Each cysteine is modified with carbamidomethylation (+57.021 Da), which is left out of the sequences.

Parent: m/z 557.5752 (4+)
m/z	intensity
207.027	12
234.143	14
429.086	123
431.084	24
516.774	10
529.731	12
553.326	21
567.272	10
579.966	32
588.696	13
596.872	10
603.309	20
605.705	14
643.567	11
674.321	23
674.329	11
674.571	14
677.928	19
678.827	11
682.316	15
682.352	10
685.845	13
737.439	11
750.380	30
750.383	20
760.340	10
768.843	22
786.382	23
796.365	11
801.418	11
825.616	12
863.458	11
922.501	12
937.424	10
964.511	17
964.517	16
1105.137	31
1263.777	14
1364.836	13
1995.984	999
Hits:
1. KKPISIGLLGNAATIFDELAR - high
Mods: none | Elemental formula: C101H171N27O29 | Mass error: -0.9 ppm | Matched intensity: 8% | Bonds covered: 5 of 20 | Species: Cuniculiplasma divulgatum
Annotation:
precursor-NH3++++	553.326
b12++	596.872
y5	603.309
y6	750.380
y7	863.458
y8	964.511
b13	1263.777
b14	1364.836

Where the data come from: The biological source of the sample is Cuniculiplasma divulgatum. Sample details: strain: S5 (JCM 30642T); material: cells; medium: modified DSMZ medium 88. Proteins were subjected to digestion with trypsin.